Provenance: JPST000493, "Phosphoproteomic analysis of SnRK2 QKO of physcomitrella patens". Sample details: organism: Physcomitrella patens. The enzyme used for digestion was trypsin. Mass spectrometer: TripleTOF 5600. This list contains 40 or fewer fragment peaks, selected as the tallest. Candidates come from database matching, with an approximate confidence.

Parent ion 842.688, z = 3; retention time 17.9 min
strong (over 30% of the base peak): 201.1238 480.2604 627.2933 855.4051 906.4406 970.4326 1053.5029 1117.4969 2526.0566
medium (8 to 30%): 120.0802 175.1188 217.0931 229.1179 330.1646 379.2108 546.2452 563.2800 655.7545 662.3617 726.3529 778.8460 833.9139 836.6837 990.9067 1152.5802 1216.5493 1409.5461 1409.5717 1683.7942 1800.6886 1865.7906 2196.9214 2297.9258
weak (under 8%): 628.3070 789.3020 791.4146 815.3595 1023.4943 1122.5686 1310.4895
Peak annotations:
m/z 175.1188: y1+
m/z 379.2108: y3+
m/z 480.2604: y4+
m/z 627.2933: y5+
m/z 726.3529: y6+
m/z 855.4051: y7+
m/z 970.4326: y8+
m/z 1117.4969: y9+
m/z 1216.5493: y10+
m/z 1865.7906: y14+
m/z 990.9067: y15++
m/z 2196.9214: y17+
m/z 2297.9258: y18+
m/z 229.1179: b2+
m/z 330.1646: b3+
m/z 546.2452: b5+
m/z 1310.4895: b10+
m/z 1409.5461: b11+
m/z 1800.6886: b14+
m/z 662.3617: y6-CH4SO+
m/z 1053.5029: y9-CH4SO+
m/z 201.1238: a2+
m/z 836.6837: parent-H2O+++
m/z 2526.0566: parent+
m/z 120.0802: F immonium
Peptide: DLTSEDGAC[+305.0682]LVFDEVM[+15.9949]TGFR
P(correct): 85%
Modified residues: glutathionylation on C9 and oxidation on M16
Formula: C104H160N26O41S3
Matched intensity: 81%